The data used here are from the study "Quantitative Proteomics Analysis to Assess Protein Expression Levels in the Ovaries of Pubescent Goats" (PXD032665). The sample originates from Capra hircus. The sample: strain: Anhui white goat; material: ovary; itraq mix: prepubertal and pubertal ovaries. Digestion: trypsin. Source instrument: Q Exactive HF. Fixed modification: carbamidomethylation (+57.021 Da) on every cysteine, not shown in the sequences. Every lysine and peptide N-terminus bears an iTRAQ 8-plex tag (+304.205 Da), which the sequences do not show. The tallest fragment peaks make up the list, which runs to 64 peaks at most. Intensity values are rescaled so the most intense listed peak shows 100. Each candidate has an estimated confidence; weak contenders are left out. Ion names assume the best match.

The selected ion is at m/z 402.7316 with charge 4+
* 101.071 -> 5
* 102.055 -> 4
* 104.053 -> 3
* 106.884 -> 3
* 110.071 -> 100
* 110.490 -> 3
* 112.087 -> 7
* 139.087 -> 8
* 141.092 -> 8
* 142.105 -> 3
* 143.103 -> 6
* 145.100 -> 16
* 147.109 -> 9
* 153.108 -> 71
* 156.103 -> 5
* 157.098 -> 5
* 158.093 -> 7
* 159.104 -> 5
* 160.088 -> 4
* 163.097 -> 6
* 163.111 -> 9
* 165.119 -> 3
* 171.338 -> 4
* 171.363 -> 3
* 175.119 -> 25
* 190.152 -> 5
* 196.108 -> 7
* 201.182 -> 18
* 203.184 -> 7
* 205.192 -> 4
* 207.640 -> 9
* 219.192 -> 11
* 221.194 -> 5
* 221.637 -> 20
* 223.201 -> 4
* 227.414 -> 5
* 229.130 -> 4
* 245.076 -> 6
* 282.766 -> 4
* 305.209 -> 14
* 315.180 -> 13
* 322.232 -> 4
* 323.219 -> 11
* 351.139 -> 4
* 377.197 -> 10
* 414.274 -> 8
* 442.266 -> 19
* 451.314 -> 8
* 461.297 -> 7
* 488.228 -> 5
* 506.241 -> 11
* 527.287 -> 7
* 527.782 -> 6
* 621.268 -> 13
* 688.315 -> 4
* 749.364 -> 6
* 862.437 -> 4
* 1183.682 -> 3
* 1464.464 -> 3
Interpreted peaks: 110.071 [immonium H], 175.119 [y1], 221.637 [b1²⁺], 442.266 [b1], 621.268 [y5], 506.241 [y4], 377.197 [y3], 414.274 [a1], 112.087 [immonium R-NH3], 527.287 [y6²⁺], 158.093 [y1-NH3], 488.228 [y4-H2O], 102.055 [immonium E], 229.130 [y2-NH3], 104.053 [immonium M]
ID: HLKDEMAR, probability 0.99
Formula: C55[13C]14H118N20[15N]2O19S
Calculated monoisotopic mass: 1606.9075 Da
Cleavages seen: 6 of 7
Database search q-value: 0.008
Precursor neutral mass: 1606.897 Da
Residues the ladder does not order: M6-A7